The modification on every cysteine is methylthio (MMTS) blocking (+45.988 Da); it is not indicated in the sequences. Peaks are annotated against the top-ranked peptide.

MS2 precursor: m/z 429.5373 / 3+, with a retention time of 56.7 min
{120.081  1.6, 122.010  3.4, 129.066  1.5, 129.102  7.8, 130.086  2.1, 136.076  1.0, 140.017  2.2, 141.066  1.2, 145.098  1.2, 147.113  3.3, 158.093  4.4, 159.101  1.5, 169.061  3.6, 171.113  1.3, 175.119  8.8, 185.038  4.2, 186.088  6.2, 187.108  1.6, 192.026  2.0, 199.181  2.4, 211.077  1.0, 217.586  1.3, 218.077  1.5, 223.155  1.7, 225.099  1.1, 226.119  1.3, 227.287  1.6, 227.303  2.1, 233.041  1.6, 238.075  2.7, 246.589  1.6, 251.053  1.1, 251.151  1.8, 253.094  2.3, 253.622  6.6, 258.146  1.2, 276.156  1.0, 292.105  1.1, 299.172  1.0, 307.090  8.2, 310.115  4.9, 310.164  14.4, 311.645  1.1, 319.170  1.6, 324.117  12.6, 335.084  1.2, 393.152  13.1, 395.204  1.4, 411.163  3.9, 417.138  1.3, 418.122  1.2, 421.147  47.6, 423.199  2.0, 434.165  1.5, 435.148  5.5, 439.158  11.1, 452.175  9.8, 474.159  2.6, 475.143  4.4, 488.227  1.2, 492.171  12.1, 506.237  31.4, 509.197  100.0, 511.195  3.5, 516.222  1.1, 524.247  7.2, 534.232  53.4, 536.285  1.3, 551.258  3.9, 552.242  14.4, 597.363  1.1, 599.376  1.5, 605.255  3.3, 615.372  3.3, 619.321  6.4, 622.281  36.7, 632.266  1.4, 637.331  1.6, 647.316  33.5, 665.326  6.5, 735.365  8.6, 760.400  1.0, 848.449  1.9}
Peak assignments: {"158.093": "y1-NH3", "169.061": "b2-H2O", "171.113": "internal-IG", "175.119": "y1", "186.088": "internal-GQ", "211.077": "b4-H2O 2+", "218.077": "y3-NH3 2+", "223.155": "internal-HI-CO", "225.099": "internal-DH-CO", "246.589": "y4-NH3 2+", "251.151": "internal-HI", "253.094": "internal-DH", "299.172": "internal-IGQ", "307.090": "y2-NH3", "310.115": "internal-GDH", "311.645": "y5 2+", "324.117": "y2", "335.084": "internal-GQC", "411.163": "a4", "421.147": "b4-H2O", "423.199": "internal-GDHI", "434.165": "y3-H2O", "435.148": "y3-NH3", "439.158": "b4", "452.175": "y3", "492.171": "y4-NH3", "509.197": "y4", "524.247": "a5", "534.232": "b5-H2O", "552.242": "b5", "605.255": "y5-NH3", "622.281": "y5", "637.331": "a6", "647.316": "b6-H2O", "665.326": "b6", "735.365": "y6", "760.400": "b7-H2O", "848.449": "y7"}
Top hit: EGDHIIIGQCR, tentative; EGDHLIIGQCR, tentative
The I/L forms fit the peaks equally well.
Measured neutral mass: 1285.590 Da

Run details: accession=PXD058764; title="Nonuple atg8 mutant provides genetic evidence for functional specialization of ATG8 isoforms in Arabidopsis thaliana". Derived from Arabidopsis thaliana. Digestion was done with trypsin. Tandem mass spectra were obtained on Orbitrap Exploris 480 by means of HCD fragmentation.